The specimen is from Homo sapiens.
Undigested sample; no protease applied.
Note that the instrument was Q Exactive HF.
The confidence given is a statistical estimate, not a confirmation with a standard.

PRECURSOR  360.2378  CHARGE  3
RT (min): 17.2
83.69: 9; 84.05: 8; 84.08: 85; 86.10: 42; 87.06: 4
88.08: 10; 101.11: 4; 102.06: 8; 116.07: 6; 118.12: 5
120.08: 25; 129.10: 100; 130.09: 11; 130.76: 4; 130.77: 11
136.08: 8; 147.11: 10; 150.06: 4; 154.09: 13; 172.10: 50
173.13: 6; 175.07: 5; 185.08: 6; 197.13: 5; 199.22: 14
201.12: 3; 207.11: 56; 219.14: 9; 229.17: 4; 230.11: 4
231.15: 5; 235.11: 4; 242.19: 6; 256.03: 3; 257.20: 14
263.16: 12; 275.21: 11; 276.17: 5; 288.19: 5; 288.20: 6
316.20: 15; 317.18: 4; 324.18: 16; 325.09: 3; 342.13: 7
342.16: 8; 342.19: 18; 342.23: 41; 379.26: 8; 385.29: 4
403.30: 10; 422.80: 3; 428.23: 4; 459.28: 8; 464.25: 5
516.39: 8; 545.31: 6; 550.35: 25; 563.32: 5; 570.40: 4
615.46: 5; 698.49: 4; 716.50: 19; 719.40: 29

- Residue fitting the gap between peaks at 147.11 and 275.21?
  The two peaks differ by 128.10; this matches lysine (K), residue mass 128.09.

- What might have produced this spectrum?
  SFKTVIKKK, high, 99%

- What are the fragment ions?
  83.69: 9 n/a; 84.05: 8 n/a; 84.08: 85 Imm-K-NH3; 86.10: 42 Imm-L/I; 87.06: 4 n/a
88.08: 10 n/a; 101.11: 4 Imm-K; 102.06: 8 n/a; 116.07: 6 n/a; 118.12: 5 n/a
120.08: 25 Imm-F; 129.10: 100 y1-H2O; 130.09: 11 y1-NH3; 130.76: 4 n/a; 130.77: 11 n/a
136.08: 8 n/a; 147.11: 10 y1; 150.06: 4 n/a; 154.09: 13 n/a; 172.10: 50 n/a
173.13: 6 n/a; 175.07: 5 n/a; 185.08: 6 n/a; 197.13: 5 n/a; 199.22: 14 n/a
201.12: 3 n/a; 207.11: 56 a2; 219.14: 9 n/a; 229.17: 4 n/a; 230.11: 4 n/a
231.15: 5 n/a; 235.11: 4 b2; 242.19: 6 n/a; 256.03: 3 n/a; 257.20: 14 y2-H2O
263.16: 12 n/a; 275.21: 11 y2; 276.17: 5 n/a; 288.19: 5 n/a; 288.20: 6 n/a
316.20: 15 n/a; 317.18: 4 n/a; 324.18: 16 n/a; 325.09: 3 n/a; 342.13: 7 n/a
342.16: 8 n/a; 342.19: 18 n/a; 342.23: 41 n/a; 379.26: 8 n/a; 385.29: 4 y3-H2O
403.30: 10 y3; 422.80: 3 y7²⁺; 428.23: 4 n/a; 459.28: 8 n/a; 464.25: 5 b4
516.39: 8 y4; 545.31: 6 b5-H2O; 550.35: 25 n/a; 563.32: 5 b5; 570.40: 4 n/a
615.46: 5 y5; 698.49: 4 y6-H2O; 716.50: 19 y6; 719.40: 29 n/a

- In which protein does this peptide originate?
  Coiled-coil domain-containing protein 15 (CCDC15, Q0P6D6), residues 186 to 194.